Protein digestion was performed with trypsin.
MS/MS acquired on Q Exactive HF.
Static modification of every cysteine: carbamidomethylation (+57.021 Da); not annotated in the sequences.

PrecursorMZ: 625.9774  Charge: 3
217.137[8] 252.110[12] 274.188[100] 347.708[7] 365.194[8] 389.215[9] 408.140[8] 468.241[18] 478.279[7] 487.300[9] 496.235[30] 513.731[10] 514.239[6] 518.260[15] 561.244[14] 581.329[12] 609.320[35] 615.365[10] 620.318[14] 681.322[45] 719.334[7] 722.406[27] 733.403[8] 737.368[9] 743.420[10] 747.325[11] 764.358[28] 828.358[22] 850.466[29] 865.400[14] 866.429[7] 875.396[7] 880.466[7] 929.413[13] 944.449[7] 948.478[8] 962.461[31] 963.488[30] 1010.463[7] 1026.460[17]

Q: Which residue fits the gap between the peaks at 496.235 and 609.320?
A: Difference 113.085, in line with leucine or isoleucine (L/I) (residue mass 113.084).

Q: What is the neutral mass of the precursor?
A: 1874.910 Da, i.e. (m/z − 1.00728) × 3.

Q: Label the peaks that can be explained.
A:
| m/z | ion |
|---|---|
| 217.137 | a2 |
| 252.110 | int. NH |
| 274.188 | y2 |
| 365.194 | int. NHI |
| 389.215 | y3 |
| 408.140 | int. YED |
| 468.241 | a4 |
| 478.279 | int. NHIL |
| 496.235 | b4 |
| 513.731 | y8++ |
| 518.260 | y4 |
| 581.329 | a5 |
| 609.320 | b5 |
| 681.322 | y5 |
| 722.406 | b6 |
| 764.358 | y6-CH4SO |
| 828.358 | y6 |
| 850.466 | b7 |
| 929.413 | y7 |
| 962.461 | y8-CH4SO |
| 1026.460 | y8 |

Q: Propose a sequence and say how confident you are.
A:
1) LMNHILQPTM[+15.9949]YEDVR	99%

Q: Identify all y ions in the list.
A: y2, y3, y4, y5, y6, y7 and y8.

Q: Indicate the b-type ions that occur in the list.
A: b4, b5, b6 and b7.

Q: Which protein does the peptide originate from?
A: Basic juvenile hormone-suppressible protein 1 (LOC113509921, A0A6J1WF64), residues 51 to 65.

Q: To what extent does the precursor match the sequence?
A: m/z (calc) = 625.9746; error = +4.5 ppm.